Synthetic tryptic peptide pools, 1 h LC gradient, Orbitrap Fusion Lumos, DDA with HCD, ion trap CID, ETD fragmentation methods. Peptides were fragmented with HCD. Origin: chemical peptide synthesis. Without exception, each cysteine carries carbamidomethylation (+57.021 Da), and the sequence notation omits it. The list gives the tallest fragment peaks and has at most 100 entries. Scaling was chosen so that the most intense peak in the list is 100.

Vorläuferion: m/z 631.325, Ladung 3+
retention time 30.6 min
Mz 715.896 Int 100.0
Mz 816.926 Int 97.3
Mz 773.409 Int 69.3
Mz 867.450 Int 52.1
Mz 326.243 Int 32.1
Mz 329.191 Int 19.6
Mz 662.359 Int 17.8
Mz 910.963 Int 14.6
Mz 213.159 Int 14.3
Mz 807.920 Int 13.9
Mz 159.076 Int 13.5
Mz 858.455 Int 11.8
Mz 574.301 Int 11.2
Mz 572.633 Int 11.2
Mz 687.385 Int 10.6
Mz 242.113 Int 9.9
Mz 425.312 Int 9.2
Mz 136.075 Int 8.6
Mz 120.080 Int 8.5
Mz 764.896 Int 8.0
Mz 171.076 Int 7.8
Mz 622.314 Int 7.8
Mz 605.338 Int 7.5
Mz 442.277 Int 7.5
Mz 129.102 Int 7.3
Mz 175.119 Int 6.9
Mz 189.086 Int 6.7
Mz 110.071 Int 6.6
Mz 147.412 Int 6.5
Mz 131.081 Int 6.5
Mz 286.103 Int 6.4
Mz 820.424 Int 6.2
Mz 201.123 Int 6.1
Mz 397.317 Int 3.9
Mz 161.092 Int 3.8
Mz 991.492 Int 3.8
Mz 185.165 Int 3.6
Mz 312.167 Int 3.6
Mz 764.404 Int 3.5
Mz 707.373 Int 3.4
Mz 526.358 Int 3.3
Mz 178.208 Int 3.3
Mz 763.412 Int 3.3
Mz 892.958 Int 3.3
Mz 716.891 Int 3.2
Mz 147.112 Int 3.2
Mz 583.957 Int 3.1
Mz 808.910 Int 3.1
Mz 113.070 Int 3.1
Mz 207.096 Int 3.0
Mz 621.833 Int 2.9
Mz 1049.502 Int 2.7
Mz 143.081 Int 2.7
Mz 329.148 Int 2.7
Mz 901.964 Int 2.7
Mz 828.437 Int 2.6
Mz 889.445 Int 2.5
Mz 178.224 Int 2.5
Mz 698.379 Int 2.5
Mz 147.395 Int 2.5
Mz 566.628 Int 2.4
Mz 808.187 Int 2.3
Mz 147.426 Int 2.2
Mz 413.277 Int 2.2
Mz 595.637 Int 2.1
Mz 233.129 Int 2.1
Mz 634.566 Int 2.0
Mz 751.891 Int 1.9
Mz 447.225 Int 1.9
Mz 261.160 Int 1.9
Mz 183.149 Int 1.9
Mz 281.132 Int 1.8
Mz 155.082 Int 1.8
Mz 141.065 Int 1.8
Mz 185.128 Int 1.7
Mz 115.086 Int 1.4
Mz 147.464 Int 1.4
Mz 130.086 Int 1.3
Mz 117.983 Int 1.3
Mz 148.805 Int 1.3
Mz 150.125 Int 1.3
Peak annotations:
a2: 131.081
imm(Y): 136.075
b2-18: 141.065
internal PG: 155.082
b2: 159.076
internal ST-28: 161.092
internal ST-18: 171.076
y1: 175.119
internal ST: 189.086
b3-18: 242.113
y3-17: 312.167
b4-18: 329.148
y3: 329.191
y4: 442.277
y11^2: 574.301
y5: 605.338
y12-18^2: 621.833
y6: 662.359
y13^2: 687.385
y14^2: 715.896
y7: 763.412
y15-18^2: 764.404
y15-17^2: 764.896
y15^2: 773.409
y16-18^2: 807.920
y16^2: 816.926
y8: 820.424
y17^2: 867.450
y18-18^2: 901.964
y18^2: 910.963
y10: 991.492
Shortlist:
1. ASTSDGILRGNGTGYLPGR 0.99
Mods: none | Calculated monoisotopic mass: 1890.9548 Da | Matched intensity: 70% | Bonds covered: 15 of 18 | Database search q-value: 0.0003 | Neutral mass: 1890.953 Da